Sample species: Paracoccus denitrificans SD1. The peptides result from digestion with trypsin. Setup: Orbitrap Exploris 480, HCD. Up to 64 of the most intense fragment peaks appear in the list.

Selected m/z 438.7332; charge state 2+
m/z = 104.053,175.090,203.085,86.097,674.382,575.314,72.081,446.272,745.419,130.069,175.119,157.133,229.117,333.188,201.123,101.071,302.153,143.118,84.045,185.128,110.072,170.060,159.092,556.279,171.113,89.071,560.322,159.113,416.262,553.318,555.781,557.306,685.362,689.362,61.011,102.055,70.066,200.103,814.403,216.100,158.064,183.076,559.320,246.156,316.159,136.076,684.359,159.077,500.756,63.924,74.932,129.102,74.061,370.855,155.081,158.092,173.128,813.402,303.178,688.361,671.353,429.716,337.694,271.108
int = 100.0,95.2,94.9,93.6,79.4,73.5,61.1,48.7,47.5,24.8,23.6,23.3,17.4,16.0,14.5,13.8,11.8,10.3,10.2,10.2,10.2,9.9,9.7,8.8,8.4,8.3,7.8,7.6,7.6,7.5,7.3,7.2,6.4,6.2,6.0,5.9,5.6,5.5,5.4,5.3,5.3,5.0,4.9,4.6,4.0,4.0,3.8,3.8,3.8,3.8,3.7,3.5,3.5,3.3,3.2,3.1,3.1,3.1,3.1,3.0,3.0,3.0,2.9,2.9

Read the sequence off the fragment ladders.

Since the precursor at m/z 438.7332 has charge 2+, its neutral mass is 875.452 Da.

Starting from water plus a proton (19.018), the y series reads from the C-terminus:
y1 175.119: +156.101 = R
y2 246.156: +71.037 = A
y3 333.188: +87.032 = S
y4 446.272: +113.084 = L/I
y5 575.314: +129.042 = E
y6 674.382: +99.068 = V
y7 745.419: +71.037 = A
Last y ion to MH+: 131.04 = M

b-ion ladder, read starting at the N-terminus, from a single proton (1.007):
b2 203.085: +202.078 = maybe A + M, or C + V, or D + S, or T + T; order not shown
b3 302.153: +99.068 = V

The peptide matched here is MAVELSAR; its mass is calculated as 875.453 Da. Telling L from I takes more than these masses.

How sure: 0.99
Matched peaks: 104.053 imm. M, 175.090 a(2), 203.085 b(2), 86.097 imm. L/I, 674.382 y(6), 575.314 y(5), 72.081 imm. V, 446.272 y(4), 745.419 y(7), 175.119 y(1), 229.117 internal VE, 333.188 y(3), 201.123 internal LS, 302.153 b(3), 143.118 internal AV-CO, 84.045 imm. E-H2O, 171.113 internal AV, 557.306 y(5)-H2O, 102.055 imm. E, 246.156 y(2), 316.159 y(3)-NH3, 159.077 internal SA, 158.092 y(1)-NH3, 173.128 internal LS-CO, 337.694 y(6)²⁺